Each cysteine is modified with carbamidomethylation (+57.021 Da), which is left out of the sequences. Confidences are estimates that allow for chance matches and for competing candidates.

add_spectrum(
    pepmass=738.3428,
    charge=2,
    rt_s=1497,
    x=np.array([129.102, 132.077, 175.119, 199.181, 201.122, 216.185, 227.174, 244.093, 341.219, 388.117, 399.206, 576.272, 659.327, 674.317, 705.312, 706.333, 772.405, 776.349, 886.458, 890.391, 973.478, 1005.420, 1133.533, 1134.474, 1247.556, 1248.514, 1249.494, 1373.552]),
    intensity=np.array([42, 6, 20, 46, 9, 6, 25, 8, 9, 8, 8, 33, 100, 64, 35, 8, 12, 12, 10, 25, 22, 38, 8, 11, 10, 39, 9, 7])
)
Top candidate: EVNCSNIPYHSR - high, 90%
PTMs: only the fixed ones
Calculated monoisotopic mass: 1474.6623 Da
Bond coverage: 8 of 11
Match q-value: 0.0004
From protein: Fatty acid synthase (A0A7M7H896)
Location: 700-711
Assigned peaks: 175.119 is y1, 201.122 is a2, 399.206 is y3, 659.327 is y5, 772.405 is y6, 886.458 is y7, 973.478 is y8, 1133.533 is y9, 1247.556 is y10
Likely co-fragmented peptide: LLNEDNAEANSER/2 at m/z 737.84, with 227.174 is b2, 341.219 is b3, 576.272 is y5, 705.312 is y6, 776.349 is y7, 890.391 is y8, 1005.420 is y9, 1248.514 is y11

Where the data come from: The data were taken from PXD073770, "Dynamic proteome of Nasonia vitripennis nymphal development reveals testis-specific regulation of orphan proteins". The sample was obtained from Nasonia vitripennis. Peptides were produced with trypsin as the protease. Data were collected on Q Exactive HF.